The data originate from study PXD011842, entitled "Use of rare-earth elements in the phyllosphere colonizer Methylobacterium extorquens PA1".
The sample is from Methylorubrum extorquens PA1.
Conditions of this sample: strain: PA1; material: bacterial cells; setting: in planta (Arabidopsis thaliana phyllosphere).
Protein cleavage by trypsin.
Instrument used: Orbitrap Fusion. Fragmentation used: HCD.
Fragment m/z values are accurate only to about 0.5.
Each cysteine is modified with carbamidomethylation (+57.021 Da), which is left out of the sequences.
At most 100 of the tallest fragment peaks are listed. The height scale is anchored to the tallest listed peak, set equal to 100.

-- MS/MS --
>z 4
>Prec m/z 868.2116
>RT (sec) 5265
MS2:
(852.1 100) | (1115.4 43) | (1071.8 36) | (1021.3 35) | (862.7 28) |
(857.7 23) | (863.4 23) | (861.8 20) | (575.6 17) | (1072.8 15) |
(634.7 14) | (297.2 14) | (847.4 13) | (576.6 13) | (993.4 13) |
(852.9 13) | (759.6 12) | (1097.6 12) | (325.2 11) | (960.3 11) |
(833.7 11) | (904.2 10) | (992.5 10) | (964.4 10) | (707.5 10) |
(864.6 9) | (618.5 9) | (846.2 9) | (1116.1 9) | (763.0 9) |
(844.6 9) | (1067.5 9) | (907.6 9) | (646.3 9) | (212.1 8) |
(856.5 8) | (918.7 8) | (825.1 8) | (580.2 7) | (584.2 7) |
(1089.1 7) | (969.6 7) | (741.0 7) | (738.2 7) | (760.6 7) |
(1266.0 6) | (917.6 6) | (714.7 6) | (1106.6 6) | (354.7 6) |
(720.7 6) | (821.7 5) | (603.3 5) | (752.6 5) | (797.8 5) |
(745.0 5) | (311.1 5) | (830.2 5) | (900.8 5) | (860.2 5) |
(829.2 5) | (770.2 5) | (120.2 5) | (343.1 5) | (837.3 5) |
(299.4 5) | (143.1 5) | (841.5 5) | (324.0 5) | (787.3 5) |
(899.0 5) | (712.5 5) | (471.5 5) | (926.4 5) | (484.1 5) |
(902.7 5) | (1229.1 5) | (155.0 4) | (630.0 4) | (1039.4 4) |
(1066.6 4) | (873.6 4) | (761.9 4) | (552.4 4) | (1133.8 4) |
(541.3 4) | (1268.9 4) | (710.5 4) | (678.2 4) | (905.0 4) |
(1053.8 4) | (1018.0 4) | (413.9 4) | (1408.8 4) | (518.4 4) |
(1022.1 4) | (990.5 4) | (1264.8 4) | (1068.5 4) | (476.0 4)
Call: not identified